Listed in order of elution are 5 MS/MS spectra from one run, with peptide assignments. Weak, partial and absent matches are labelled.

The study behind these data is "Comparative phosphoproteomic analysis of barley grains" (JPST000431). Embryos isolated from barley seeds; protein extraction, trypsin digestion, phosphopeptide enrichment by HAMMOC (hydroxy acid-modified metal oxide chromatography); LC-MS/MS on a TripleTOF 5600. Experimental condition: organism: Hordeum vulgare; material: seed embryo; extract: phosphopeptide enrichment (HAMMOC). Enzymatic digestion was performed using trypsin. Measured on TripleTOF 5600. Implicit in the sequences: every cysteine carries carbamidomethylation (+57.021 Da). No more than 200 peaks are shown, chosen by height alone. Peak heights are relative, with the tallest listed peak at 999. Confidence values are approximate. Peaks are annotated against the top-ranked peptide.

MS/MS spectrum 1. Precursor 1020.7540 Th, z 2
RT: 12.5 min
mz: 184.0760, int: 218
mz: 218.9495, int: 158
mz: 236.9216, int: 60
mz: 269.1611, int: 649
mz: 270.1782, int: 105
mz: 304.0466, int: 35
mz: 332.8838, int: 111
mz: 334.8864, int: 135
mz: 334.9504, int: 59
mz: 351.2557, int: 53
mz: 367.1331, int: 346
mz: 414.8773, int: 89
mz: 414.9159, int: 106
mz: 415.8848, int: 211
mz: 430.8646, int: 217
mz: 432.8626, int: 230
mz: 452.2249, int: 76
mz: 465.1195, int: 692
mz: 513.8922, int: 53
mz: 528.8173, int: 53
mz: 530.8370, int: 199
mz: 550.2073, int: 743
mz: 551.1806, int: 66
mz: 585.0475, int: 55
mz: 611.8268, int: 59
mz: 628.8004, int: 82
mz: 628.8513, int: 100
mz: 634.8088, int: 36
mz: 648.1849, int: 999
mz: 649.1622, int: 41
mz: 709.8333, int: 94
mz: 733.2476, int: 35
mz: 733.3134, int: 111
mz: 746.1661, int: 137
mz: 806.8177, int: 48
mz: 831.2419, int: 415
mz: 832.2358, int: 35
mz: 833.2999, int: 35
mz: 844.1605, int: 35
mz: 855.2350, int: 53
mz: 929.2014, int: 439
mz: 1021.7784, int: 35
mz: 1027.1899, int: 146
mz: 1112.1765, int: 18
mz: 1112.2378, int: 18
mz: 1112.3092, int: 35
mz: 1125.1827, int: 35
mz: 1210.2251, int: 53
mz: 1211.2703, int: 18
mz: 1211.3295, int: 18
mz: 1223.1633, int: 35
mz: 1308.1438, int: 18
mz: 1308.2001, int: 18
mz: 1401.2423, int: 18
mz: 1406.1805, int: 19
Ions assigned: none made
Suggested sequence: unassigned
Observed mass: 2039.493 Da

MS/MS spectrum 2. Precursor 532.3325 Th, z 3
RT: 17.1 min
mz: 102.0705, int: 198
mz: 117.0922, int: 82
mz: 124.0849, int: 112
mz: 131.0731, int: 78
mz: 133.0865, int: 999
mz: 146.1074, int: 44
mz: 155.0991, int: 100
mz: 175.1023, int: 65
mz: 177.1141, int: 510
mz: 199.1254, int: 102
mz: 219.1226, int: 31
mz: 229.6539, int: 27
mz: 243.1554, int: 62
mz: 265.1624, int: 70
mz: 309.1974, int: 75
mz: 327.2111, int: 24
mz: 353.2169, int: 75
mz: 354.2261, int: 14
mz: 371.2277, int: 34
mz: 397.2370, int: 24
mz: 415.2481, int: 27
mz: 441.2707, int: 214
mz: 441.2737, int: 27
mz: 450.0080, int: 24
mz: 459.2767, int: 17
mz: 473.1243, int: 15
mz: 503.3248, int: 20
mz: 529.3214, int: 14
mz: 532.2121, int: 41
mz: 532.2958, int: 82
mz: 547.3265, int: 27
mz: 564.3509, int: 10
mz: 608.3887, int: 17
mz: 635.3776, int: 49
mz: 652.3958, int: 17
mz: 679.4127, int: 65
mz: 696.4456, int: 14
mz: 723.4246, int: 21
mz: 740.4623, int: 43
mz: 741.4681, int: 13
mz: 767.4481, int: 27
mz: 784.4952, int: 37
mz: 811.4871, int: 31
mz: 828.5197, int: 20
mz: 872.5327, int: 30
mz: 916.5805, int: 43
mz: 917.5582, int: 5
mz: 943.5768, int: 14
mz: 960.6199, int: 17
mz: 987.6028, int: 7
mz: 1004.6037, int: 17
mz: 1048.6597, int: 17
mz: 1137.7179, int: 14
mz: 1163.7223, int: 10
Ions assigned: none made
Suggested sequence: no reliable match
Observed mass: 1593.976 Da

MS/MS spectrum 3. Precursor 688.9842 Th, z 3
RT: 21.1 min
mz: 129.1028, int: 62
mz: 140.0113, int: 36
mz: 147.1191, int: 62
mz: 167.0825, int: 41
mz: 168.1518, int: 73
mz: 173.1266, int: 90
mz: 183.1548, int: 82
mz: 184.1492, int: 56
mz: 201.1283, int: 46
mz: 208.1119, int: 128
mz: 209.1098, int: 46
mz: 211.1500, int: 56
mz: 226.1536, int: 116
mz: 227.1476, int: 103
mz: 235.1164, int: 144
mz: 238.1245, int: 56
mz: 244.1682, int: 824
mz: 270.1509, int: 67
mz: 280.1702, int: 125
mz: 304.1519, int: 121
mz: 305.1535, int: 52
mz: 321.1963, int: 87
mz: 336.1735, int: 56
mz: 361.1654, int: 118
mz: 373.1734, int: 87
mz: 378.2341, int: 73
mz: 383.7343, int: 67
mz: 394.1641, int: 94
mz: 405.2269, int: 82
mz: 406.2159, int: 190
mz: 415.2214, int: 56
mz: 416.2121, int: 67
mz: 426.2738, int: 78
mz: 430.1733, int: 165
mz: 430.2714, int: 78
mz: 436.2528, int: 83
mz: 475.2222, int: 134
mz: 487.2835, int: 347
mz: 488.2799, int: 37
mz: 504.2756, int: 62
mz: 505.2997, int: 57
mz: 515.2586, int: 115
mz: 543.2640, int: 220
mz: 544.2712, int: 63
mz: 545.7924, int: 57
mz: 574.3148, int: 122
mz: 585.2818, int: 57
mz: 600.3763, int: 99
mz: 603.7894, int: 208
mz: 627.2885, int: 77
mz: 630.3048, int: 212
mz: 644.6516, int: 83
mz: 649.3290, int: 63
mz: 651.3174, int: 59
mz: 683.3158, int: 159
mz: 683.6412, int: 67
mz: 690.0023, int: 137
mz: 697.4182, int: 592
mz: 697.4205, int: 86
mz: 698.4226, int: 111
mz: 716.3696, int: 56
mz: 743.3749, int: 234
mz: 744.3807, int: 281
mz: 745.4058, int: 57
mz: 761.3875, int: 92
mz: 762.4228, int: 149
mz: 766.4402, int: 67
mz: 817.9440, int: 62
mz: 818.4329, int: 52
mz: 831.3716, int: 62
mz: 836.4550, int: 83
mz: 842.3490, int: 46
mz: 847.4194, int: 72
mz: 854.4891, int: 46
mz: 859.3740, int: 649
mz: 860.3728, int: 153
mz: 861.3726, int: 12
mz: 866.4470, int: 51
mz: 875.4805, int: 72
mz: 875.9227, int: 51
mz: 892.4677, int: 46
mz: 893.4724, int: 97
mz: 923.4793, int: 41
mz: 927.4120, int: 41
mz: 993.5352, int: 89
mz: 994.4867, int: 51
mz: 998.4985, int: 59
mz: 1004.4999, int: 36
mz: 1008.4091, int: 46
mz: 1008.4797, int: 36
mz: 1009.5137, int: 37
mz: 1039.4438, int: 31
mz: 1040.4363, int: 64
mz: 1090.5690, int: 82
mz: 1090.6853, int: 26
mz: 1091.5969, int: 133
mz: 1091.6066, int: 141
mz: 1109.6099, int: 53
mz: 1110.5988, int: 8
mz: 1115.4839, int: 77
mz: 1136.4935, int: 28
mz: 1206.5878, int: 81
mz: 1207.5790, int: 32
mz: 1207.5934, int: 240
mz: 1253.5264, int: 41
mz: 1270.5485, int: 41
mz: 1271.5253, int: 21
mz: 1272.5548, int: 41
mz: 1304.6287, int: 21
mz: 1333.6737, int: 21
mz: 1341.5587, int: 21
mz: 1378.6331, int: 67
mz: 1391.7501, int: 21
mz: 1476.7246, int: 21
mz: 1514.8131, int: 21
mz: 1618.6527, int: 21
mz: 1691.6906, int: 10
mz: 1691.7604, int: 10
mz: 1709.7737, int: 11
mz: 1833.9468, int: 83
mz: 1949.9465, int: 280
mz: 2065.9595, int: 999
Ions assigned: 244.1682 y2 +PK | 430.2714 y4 +SV | 487.2835 y5 +G | 600.3763 y6 +I | 697.4205 y7 +P | 1008.4797 y10 +GSS(ph) | 1206.5878 y12 +PT | 603.7894 y12 2+ | 859.3740 b8 | 129.1028 y1-H2O | 226.1536 y2-H2O | 766.4402 y8-H3PO4 | 383.7343 y8-H3PO4 2+ | 651.3174 y13-H2O 2+ | 270.1509 b3-H2O | 761.3875 b8-H3PO4 | 1039.4438 b10-H2O | 1270.5485 b13-H3PO4 | 173.1266 a2 | 683.3158 precursor-NH3 3+ | 405.2269 internal PHGI | 860.3728 b8 isotope | 861.3726 b8 2nd isotope
Suggested sequence: LSSS(ph)PHGIPTGSS(ph)PIGSVPK - toss-up, 55%; or LSS(ph)SPHGIPTGSS(ph)PIGSVPK - long shot, 20%; or LSSS(ph)PHGIPTGS(ph)SPIGSVPK - long shot, 5%; or LS(ph)SSPHGIPTGSS(ph)PIGSVPK - long shot, 5%; or another sequence or form - long shot, 15%
Same sequence; the site is what is uncertain.
Observed mass: 2063.931 Da

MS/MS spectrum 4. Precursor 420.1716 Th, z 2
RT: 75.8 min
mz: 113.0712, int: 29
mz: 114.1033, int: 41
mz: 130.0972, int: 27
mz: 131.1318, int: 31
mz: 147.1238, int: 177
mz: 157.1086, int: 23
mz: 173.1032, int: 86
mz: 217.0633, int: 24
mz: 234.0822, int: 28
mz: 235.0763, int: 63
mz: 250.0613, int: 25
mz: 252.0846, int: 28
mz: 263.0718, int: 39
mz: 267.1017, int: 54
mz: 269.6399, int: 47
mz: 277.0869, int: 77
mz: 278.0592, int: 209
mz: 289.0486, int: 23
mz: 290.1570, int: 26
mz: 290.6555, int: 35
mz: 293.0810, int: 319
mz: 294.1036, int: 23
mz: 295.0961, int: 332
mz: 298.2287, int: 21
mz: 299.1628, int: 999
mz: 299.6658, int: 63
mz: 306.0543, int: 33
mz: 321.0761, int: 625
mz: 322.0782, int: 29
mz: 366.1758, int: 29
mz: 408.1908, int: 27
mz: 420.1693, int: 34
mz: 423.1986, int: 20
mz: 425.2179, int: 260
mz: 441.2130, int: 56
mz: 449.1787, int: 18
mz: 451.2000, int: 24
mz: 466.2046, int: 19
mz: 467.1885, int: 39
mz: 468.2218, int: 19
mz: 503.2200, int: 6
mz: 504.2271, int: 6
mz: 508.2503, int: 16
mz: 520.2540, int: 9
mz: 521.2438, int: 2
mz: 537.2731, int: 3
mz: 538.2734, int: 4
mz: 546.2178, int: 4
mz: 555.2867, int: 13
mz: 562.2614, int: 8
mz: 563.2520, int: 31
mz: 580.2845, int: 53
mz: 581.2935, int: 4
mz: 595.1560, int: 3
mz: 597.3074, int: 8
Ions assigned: none made
Suggested sequence: unknown
Observed mass: 838.329 Da

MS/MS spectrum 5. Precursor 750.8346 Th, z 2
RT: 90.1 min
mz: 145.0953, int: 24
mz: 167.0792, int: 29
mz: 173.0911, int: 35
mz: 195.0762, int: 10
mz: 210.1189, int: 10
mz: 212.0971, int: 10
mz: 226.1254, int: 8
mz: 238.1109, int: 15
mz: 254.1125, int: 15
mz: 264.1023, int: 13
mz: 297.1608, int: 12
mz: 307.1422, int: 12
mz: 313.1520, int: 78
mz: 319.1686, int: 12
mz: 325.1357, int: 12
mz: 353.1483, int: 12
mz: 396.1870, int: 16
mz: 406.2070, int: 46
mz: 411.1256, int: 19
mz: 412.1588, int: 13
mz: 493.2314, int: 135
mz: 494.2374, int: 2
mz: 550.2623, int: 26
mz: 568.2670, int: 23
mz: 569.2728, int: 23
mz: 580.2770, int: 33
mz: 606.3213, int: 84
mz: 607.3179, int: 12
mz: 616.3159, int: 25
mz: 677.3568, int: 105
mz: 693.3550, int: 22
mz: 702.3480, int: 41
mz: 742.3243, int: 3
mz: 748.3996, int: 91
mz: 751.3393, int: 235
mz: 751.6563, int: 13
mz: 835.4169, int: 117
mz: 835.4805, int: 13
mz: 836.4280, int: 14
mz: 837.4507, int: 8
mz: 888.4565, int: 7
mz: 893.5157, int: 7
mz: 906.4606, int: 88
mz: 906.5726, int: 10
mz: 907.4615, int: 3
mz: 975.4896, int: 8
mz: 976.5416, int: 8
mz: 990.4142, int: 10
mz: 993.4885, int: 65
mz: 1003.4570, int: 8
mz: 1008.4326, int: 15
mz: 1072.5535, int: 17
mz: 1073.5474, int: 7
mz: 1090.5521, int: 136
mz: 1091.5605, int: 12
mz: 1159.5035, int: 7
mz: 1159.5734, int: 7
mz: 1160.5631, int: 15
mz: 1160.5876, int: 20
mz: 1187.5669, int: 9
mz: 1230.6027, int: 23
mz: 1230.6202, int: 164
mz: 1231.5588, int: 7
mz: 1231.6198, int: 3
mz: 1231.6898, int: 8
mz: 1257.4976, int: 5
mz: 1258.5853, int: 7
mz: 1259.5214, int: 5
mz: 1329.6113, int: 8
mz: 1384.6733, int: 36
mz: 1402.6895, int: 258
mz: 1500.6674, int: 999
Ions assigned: 319.1686 y3 +SGR | 406.2070 y4 +S | 493.2314 y5 +S | 606.3213 y6 +L | 677.3568 y7 +A | 748.3996 y8 +A | 835.4169 y9 +S | 906.4606 y10 +A | 993.4885 y11 +S | 1090.5521 y12 +P | 173.0911 b2 +TA | 411.1256 b4 +AS(ph) | 1008.4326 b11 | 888.4565 y10-H2O | 975.4896 y11-H2O | 1072.5535 y12-H2O | 1159.5734 y13-H3PO4 | 580.2770 y13-H3PO4 2+ | 1230.6027 y14-H3PO4 | 313.1520 b4-H3PO4 | 568.2670 b7-H3PO4 | 990.4142 b11-H2O | 145.0953 a2 | 742.3243 precursor-NH3 2+ | 1500.6674 precursor | 494.2374 y5 isotope | 907.4615 y10 isotope | 1073.5474 y12-H2O isotope | 1091.5605 y12 isotope
Suggested sequence: TAAS(ph)PSASAALSSSGR - near certain, 99%
Modified residues: phosphorylation on S4; Elemental formula: C56H98N19O27P; Intensity explained: 65%; Observed mass: 1499.655 Da